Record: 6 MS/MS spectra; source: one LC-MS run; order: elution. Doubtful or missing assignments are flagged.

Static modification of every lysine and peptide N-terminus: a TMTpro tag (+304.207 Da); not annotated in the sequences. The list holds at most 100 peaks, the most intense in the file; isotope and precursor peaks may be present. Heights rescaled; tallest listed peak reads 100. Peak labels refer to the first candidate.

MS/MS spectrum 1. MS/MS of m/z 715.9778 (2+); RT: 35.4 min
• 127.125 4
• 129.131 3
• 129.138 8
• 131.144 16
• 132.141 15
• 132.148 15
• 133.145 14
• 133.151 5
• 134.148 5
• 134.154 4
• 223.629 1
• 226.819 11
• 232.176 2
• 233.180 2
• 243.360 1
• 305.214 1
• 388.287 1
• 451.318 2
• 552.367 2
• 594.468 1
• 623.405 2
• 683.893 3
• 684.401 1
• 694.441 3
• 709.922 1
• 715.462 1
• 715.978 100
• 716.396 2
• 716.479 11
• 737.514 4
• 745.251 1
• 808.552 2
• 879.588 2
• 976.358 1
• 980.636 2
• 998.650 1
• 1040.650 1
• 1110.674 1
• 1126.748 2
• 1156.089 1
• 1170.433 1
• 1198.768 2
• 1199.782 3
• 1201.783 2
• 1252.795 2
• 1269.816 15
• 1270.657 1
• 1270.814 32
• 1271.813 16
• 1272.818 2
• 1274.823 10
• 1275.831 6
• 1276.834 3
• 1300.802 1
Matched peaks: none made
Likeliest peptide: unknown

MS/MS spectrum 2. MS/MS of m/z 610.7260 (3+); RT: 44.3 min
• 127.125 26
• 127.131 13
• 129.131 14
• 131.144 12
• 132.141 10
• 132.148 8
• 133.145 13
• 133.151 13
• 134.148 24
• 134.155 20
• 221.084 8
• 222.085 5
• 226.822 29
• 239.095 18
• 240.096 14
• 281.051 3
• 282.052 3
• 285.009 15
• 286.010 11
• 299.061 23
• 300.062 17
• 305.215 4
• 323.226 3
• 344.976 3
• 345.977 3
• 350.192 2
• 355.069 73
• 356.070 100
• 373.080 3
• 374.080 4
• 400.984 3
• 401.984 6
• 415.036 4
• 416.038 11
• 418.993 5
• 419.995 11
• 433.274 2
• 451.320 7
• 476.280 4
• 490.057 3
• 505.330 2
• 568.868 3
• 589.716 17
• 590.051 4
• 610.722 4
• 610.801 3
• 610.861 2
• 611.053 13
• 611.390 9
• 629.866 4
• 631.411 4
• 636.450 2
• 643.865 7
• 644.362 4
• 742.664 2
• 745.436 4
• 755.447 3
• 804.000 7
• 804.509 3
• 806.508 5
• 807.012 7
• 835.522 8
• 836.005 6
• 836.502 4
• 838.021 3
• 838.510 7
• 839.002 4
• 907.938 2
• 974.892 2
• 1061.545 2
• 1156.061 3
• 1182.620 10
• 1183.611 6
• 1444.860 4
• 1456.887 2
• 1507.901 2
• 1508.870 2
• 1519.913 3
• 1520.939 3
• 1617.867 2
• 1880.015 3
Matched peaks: none made
Likeliest peptide: none found

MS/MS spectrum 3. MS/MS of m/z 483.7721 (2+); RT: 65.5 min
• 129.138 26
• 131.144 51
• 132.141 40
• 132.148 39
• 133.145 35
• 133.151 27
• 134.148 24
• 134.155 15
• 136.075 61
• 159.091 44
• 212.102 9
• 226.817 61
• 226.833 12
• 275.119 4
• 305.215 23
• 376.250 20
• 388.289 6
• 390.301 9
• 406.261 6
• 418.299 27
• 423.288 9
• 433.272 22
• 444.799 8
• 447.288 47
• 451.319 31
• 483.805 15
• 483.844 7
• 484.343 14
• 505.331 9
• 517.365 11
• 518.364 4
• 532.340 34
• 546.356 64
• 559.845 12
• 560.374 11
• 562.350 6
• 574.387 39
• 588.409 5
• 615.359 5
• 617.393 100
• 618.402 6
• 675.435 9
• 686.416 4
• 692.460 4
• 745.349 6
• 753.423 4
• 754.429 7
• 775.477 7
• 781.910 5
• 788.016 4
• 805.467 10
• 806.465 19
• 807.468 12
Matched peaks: none made
Likeliest peptide: none found

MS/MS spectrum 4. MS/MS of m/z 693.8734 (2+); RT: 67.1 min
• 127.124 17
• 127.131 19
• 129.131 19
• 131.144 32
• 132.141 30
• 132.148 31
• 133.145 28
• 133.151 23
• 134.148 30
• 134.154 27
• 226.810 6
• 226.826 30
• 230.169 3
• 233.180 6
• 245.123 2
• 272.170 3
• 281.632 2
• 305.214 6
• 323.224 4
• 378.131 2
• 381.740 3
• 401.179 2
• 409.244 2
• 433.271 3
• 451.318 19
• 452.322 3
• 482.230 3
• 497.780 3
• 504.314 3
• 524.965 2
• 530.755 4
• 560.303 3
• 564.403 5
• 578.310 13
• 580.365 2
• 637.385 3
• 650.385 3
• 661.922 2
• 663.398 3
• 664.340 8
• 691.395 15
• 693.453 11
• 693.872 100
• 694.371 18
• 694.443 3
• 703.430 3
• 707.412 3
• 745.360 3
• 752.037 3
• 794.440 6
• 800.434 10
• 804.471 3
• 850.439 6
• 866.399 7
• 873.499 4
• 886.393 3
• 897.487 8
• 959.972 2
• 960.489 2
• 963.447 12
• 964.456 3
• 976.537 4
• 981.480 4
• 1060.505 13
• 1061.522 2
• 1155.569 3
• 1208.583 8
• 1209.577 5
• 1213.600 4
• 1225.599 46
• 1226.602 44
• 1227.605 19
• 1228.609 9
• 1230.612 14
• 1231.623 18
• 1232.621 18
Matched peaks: none made
Likeliest peptide: no reliable match
Part of the spectrum fits: DGTLISEPPSDFQVDR [z=3] - b3+ 578.310, y5+ 664.340, b4+ 691.395, y7+ 866.399, y8+ 963.447, y9+ 1060.505

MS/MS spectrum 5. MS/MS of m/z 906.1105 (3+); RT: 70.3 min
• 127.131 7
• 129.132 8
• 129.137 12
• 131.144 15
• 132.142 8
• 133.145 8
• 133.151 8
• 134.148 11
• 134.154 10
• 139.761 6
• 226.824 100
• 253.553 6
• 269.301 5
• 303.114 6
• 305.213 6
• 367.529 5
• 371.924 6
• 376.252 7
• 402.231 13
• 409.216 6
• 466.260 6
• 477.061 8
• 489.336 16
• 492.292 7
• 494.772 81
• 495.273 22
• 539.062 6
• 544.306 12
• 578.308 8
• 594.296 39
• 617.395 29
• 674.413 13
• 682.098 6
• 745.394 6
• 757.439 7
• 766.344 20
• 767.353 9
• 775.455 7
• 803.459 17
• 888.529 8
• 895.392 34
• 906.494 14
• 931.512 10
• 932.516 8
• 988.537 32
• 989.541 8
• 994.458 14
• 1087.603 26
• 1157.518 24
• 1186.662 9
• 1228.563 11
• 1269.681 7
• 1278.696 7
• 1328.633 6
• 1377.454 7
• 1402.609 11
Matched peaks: none made
Likeliest peptide: unidentified

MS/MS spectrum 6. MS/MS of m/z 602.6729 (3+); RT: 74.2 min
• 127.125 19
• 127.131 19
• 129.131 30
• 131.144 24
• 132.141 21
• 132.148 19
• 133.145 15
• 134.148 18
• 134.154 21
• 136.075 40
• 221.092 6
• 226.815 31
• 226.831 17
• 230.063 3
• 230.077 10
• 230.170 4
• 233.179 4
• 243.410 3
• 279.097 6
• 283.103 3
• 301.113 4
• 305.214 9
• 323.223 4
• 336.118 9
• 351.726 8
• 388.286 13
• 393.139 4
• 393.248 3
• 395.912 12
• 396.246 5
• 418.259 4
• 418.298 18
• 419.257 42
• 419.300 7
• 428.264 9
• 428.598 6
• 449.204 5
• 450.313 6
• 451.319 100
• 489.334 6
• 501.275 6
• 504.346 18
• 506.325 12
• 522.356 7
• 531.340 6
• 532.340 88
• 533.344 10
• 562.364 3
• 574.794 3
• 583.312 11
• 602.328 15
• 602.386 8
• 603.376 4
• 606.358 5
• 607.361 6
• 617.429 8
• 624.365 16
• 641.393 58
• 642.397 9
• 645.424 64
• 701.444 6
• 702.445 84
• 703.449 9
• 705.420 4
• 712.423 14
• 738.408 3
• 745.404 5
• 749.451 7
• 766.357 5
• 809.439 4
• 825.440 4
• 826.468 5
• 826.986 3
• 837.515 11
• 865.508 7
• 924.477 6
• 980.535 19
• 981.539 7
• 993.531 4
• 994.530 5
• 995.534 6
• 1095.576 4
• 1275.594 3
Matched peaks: none made
Likeliest peptide: unknown

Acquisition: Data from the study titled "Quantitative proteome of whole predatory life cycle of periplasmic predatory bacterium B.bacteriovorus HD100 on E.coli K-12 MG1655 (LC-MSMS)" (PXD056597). This one is from Bdellovibrio bacteriovorus HD100. Recorded for this sample: strain: HD100 and K-12 MG1655; material: cell pellet; genotype: wild type; medium: Ca/HEPES buffer. Proteolysis: trypsin. The peptides were measured on Orbitrap Fusion Lumos.